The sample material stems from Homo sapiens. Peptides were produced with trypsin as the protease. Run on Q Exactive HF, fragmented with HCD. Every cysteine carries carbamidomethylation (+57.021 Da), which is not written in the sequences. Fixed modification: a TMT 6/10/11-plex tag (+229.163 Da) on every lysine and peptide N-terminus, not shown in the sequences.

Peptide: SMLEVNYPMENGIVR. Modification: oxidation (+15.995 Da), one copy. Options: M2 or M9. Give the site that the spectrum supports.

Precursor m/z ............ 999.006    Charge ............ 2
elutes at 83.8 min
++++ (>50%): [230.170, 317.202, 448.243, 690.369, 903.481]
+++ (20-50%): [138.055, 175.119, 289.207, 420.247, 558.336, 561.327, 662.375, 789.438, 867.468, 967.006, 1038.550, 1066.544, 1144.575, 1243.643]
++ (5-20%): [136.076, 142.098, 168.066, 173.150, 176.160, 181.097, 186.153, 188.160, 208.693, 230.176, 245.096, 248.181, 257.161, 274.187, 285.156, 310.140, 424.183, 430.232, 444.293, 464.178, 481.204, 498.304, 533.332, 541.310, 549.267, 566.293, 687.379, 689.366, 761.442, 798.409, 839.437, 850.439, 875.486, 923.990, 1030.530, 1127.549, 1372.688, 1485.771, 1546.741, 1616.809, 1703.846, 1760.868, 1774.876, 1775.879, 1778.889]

M9 is the site: SMLEVNYPM(+15.99)ENGIVR. M9 accounts for b2 at 448.243, b4 at 690.369 and b6 at 903.481, which M2 cannot do.

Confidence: high, 99%
Fragment assignments: 175.12: y1; 274.19: y2; 444.29: y4; 558.34: y5; 687.38: y6; 317.20: b1; 448.24: b2; 561.33: b3; 690.37: b4; 789.44: b5; 903.48: b6; 1066.54: b7; 257.16: y2-NH3; 541.31: y5-NH3; 867.47: y8-CH4SO; 1030.53: y9-CH4SO; 1144.58: y10-CH4SO; 1243.64: y11-CH4SO; 1372.69: y12-CH4SO; 1485.77: y13-CH4SO; 1616.81: y14-CH4SO; 430.23: b2-H2O; 1546.74: b12-CH4SO; 289.21: a1; 420.25: a2; 533.33: a3; 662.38: a4; 761.44: a5; 875.49: a6; 1038.55: a7; 967.01: p-CH4SO 2+; 245.10: int. PM(+15.99); 285.16: int. NGI; 136.08: immonium Y; 230.17: tag ion